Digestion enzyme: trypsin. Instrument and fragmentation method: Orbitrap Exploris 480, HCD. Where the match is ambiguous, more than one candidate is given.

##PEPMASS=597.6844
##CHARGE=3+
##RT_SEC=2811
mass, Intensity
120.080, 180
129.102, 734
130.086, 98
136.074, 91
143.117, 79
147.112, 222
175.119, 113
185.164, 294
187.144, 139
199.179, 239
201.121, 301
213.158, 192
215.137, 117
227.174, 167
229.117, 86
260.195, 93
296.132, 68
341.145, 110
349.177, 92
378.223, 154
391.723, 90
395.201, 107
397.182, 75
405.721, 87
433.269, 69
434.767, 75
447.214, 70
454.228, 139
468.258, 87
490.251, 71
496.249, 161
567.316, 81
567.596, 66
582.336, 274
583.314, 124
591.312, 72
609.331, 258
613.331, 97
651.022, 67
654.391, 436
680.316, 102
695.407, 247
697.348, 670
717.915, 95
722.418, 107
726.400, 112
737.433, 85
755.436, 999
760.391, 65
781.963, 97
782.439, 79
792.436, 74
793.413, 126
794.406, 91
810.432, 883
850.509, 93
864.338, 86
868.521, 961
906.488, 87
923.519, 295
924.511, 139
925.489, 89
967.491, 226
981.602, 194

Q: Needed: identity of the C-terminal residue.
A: The residue is lysine (K).

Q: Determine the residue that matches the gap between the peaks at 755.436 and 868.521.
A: Peak-to-peak difference 113.085; matches leucine or isoleucine (L/I), residue mass 113.084.

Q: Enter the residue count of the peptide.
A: 16 residues in total.

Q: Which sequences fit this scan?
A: DIKPENLLLTGTHVLK
Certainty: 0.99

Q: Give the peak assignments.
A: 129.10 [y1-H2O] | 130.09 [y1-NH3] | 147.11 [y1] | 185.16 [VL-CO internal] | 187.14 [LT-CO internal] | 199.18 [LL-CO internal] | 201.12 [a2] | 213.16 [VL internal] | 215.14 [LT internal] | 227.17 [LL internal] | 229.12 [b2] | 260.20 [y2] | 296.13 [GTH internal] | 341.15 [PEN internal] | 349.18 [b6++] | 378.22 [y7++] | 395.20 [GTHV internal] | 397.18 [TGTH internal] | 405.72 [b7++] | 434.77 [y8++] | 454.23 [PENL internal] | 654.39 [y6] | 680.32 [b6-NH3] | 697.35 [b6] | 717.92 [y13++] | 737.43 [y7-H2O] | 755.44 [y7] | 781.96 [y14++] | 782.44 [a7] | 810.43 [b7] | 850.51 [y8-H2O] | 868.52 [y8] | 906.49 [b8-NH3] | 923.52 [b8] | 981.60 [y9]

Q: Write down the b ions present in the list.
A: b2, b6, b7 and b8.

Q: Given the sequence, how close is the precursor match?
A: Against the calculated m/z of 597.6840, the error is +0.7 ppm.